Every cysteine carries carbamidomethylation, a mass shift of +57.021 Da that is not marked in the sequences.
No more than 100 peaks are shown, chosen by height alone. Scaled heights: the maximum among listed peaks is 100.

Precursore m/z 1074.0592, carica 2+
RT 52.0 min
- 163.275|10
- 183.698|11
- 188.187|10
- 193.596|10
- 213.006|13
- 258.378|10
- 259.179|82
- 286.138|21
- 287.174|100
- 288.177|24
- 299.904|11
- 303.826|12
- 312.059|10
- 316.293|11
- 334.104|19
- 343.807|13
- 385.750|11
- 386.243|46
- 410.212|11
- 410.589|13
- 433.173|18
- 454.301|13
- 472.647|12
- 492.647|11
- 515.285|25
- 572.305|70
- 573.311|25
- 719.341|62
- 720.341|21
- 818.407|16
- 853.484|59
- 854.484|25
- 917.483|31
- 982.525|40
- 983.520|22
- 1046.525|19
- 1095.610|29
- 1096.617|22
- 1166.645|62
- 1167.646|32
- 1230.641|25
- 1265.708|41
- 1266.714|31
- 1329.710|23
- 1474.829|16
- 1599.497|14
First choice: [Acetyl]-LFVEGMVVAIEPM[Oxidation]INLGTR
Assignment confidence: very weak, 35%
Alternative assignments: none
Measured neutral mass: 2146.104 Da
Marked peaks: 719.341 b6+ | 720.341 b6+ isotope | 818.407 b7+ | 853.484 y8-CH4SO+ | 854.484 y8-CH4SO+ isotope | 917.483 b8+ | 982.525 y9-CH4SO+ | 1046.525 y9+ | 1095.610 y10-CH4SO+ | 1096.617 y10-CH4SO+ isotope | 1166.645 y11-CH4SO+ | 1167.646 y11-CH4SO+ isotope | 1230.641 b11+ | 1265.708 y12-CH4SO+ | 1266.714 y12-CH4SO+ isotope | 1329.710 y12+

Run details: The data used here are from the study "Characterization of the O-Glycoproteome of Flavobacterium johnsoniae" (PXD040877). The sample was taken from Flavobacterium johnsoniae UW101. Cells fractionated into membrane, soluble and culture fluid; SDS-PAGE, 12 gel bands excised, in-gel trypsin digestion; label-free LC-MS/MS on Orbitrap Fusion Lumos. Experimental condition: strain: UW101; material: soluble fraction; extract: SDS-PAGE gel bands, trypsin digest. Protease: trypsin. The peptides were measured on Orbitrap Fusion Lumos.